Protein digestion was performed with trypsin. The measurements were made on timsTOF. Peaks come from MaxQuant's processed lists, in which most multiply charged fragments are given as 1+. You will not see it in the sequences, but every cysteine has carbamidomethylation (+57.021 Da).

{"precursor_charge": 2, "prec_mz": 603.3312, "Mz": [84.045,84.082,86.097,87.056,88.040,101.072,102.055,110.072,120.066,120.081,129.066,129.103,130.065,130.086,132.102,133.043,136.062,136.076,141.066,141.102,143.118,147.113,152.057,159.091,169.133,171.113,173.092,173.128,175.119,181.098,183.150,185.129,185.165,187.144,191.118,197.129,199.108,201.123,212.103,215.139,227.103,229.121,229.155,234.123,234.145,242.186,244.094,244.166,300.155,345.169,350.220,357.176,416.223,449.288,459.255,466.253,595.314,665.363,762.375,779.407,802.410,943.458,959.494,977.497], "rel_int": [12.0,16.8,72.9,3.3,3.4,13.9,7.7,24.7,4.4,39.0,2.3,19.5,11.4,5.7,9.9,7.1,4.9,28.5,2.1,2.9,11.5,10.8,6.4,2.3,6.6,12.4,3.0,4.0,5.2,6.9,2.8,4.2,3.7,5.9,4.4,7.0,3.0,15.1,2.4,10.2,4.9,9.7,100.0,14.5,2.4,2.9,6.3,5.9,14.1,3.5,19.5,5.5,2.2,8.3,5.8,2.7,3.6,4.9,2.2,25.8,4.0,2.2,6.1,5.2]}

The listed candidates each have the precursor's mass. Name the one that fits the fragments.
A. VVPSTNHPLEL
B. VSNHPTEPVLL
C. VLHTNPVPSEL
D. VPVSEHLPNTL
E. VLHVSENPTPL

Option E, VLHVSENPTPL.

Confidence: very strong
Annotated peaks: 84.045 is immonium E-H2O | 86.097 is immonium L/I | 87.056 is immonium N | 102.055 is immonium E | 110.072 is immonium H | 132.102 is y1 | 171.113 is int(PT-CO) | 181.098 is int(PT-H2O) | 185.165 is a2 | 199.108 is int(PT) | 212.103 is int(NP) | 229.155 is y2 | 244.094 is int(EN) | 350.220 is b3 | 449.288 is b4 | 665.363 is b6 | 762.375 is b7-NH3 | 779.407 is b7 | 959.494 is b9-H2O